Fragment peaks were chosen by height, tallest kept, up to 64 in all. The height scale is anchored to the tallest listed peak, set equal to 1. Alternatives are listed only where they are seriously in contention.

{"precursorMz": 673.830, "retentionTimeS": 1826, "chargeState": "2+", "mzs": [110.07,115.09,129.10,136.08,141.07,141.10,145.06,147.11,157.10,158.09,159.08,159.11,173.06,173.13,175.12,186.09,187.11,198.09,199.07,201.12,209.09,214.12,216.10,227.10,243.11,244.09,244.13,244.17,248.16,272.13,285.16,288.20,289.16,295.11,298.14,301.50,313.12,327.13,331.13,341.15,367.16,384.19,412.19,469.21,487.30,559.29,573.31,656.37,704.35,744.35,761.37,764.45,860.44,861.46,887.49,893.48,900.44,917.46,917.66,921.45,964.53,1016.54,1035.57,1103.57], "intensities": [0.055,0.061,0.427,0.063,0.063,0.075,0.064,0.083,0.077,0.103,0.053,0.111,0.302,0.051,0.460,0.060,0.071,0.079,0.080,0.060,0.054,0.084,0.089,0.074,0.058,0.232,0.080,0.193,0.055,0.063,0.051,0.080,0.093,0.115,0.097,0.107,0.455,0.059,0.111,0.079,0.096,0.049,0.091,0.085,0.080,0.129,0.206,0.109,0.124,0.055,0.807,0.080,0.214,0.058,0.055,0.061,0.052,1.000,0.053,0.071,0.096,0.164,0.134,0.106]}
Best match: DGASVGVGMGQVNR [high]
Modifications: none
Calculated monoisotopic mass: 1345.6408 Da
Matched intensity: 69%
Bond coverage: 10 of 13
Matched peaks: 175.12 [y1]; 289.16 [y2]; 573.31 [y5]; 704.35 [y6]; 761.37 [y7]; 860.44 [y8]; 917.46 [y9]; 1016.54 [y10]; 1103.57 [y11]; 173.06 [b2]; 244.09 [b3]; 331.13 [b4]; 158.09 [y1-NH3]; 272.13 [y2-NH3]; 744.35 [y7-NH3]; 900.44 [y9-NH3]; 313.12 [b4-H2O]; 412.19 [b5-H2O]; 469.21 [b6-H2O]; 145.06 [a2]; 216.10 [a3]; 129.10 [internal-VG-CO]; 141.07 [internal-AS-H2O]; 157.10 [internal-VG]; 159.08 [internal-AS]; 159.11 [internal-SV-CO]; 186.09 [internal-GQ]; 187.11 [internal-SV]; 214.12 [internal-VN]; 244.13 [internal-SVG]; 285.16 [internal-GQV]

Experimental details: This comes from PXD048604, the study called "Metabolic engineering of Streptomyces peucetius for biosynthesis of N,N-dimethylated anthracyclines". Sample: Streptomyces peucetius subsp. caesius. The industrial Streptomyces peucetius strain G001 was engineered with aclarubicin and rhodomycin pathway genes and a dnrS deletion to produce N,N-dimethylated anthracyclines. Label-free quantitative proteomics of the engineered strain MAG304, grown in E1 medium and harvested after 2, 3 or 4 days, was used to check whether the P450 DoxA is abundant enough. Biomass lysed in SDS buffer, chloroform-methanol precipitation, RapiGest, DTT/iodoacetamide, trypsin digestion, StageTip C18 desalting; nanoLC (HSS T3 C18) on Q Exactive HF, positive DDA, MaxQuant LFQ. Proteolysis was carried out with trypsin. Spectra were recorded on Q Exactive HF using HCD fragmentation.